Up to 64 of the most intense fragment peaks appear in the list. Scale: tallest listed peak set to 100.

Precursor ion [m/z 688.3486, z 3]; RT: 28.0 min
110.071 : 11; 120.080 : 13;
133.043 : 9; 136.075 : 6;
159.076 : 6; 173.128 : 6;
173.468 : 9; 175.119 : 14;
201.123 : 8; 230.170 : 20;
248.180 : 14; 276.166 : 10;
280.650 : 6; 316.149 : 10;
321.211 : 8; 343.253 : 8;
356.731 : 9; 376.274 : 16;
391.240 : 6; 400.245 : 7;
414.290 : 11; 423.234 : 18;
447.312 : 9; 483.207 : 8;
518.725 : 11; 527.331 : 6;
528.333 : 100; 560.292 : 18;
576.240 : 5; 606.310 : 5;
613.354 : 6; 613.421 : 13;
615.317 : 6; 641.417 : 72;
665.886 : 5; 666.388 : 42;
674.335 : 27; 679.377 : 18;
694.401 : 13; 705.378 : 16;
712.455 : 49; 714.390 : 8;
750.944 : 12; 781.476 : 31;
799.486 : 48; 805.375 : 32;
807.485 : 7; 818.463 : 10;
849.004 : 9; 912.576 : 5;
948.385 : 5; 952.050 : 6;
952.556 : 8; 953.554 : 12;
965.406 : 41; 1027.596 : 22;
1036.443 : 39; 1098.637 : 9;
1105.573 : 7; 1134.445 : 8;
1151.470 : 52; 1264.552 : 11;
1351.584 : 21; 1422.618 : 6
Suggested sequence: (+229.16)-LANIASLDAC(+57.02)MNHFTR
Probability: 99%
Other candidates: -
Elemental formula: C85[13C]4H144N25[15N]O26S2
Monoisotopic mass: 2062.0291 Da
Matched intensity: 74%
From protein: Putative rho-GTPase-activating protein (CTHT_0029220, G0S834)
Taxon: Chaetomium thermophilum
Stretches of unproven order: none
Peak identities: y1 175.119 | y2 276.166 | y3 423.234 | y4 560.292 | y4^2+ 280.650 | y5 674.335 | y6 805.375 | y7 965.406 | y7^2+ 483.207 | y8 1036.443 | y8^2+ 518.725 | y9 1151.470 | y9^2+ 576.240 | y10 1264.552 | y11 1351.584 | y12 1422.618 | b1 343.253 | b2 414.290 | b3 528.333 | b4 641.417 | b5 712.455 | b6 799.486 | b7 912.576 | b8 1027.596 | b9 1098.637 | y7-17 948.385 | y9-17 1134.445 | b6-18 781.476 | a4 613.421 | AS internal 159.076 | SL-28 internal 173.128 | SL internal 201.123 | SLD internal 316.149 | H immonium 110.071 | F immonium 120.080 | C(cam) immonium 133.043 | cleaved tag 230.170

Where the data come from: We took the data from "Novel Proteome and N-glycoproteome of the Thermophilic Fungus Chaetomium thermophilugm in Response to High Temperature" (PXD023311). Sampled organism(s): Thermochaetoides thermophila. The protein sample was treated with trypsin for digestion. Fragmentation by HCD; spectra measured on Q Exactive Plus.